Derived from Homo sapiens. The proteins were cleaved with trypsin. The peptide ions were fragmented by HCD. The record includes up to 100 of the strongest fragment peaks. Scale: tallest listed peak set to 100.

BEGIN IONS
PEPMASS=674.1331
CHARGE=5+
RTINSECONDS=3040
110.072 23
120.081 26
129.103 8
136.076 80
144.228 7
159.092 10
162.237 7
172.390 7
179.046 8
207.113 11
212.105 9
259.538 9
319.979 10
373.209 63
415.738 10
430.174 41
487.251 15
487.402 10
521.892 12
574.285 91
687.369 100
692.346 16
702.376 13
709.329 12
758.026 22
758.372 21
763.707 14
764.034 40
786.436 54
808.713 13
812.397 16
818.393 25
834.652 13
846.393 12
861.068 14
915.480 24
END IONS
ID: EYHPDKNPNAGDKFKEISFAYEVLSNPEK [90%]
PTMs: none; Precursor mass error: +2.6 ppm; Source protein: DnaJ homolog subfamily A member 2 (DNAJA2, O60884); Residues: 34-62; Measured neutral mass: 3365.629 Da
Matched peaks: 373.21 [y3], 487.25 [y4], 574.29 [y5], 687.37 [y6], 786.44 [y7], 915.48 [y8], 692.35 [y12++], 430.17 [b3], 763.71 [b20+++], 861.07 [b22+++], 129.10 [y1-H2O], 212.11 [int. NP], 110.07 [immonium H], 120.08 [immonium F], 136.08 [immonium Y]